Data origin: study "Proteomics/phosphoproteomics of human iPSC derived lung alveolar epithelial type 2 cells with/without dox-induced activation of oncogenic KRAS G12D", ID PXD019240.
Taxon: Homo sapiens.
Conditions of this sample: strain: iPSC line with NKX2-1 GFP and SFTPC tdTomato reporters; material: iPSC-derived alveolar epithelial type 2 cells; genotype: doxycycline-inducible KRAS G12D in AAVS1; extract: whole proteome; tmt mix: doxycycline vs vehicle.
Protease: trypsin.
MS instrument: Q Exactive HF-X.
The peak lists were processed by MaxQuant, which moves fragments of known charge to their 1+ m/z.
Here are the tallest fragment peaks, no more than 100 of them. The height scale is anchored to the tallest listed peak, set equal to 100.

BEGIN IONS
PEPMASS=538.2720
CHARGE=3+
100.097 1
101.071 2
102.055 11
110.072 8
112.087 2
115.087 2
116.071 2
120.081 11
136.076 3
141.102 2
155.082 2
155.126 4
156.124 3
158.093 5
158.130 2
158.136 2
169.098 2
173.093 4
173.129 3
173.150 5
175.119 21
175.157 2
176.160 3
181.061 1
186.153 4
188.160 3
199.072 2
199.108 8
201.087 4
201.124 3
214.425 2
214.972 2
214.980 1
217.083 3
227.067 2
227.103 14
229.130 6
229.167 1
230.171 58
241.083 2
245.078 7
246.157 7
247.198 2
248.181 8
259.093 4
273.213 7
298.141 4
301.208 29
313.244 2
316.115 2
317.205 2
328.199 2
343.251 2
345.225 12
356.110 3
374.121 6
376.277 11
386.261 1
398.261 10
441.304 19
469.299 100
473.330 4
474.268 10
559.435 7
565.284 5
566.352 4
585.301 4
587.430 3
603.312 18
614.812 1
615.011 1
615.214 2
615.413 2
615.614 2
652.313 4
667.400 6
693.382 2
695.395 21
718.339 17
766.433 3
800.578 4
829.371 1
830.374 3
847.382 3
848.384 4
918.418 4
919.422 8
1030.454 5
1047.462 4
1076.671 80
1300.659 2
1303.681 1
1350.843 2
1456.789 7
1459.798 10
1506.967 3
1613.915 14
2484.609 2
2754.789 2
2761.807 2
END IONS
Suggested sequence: [TMT6plex]-APAPEAEDEEVAR (0.99)
Modifications: a TMT 6/10/11-plex tag on the N-terminus
Theoretical neutral mass: 1611.7943 Da
Intensity explained: 61%
Bonds covered: 12 of 12
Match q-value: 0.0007
From protein: Retinol dehydrogenase 13 (RDH13, Q8NBN7)
Precursor neutral mass: 1611.794 Da
Order not fixed by the main ion series: none
Labelled peaks: 469.299 b3, 230.171 whole tag, 301.208 b1, 695.395 b5, 175.119 y1, 441.304 a3, 603.312 y5, 718.339 y6, 227.103 int PE, 345.225 y3, 102.055 E immonium, 398.261 b2, 474.268 y4, 199.108 int PE-CO, 246.157 y2, 273.213 a1, 245.078 int ED, 374.121 int EDE, 229.130 y2-NH3, 667.400 a5, 158.093 y1-NH3, 918.418 y8, 298.141 int APE, 173.093 int EA-CO, 259.093 int EE, 201.087 int EA, 1047.462 y9, 566.352 b4, 585.301 y5-H2O, 217.083 int ED-CO, 847.382 y7, 766.433 b6, 356.110 int EDE-H2O, 227.067 int ED-H2O, 241.083 int EE-H2O, 316.115 int AED, 141.102 int PA-CO, 112.087 R-NH3 immonium, 169.098 int PA, 328.199 y3-NH3, 829.371 y7-H2O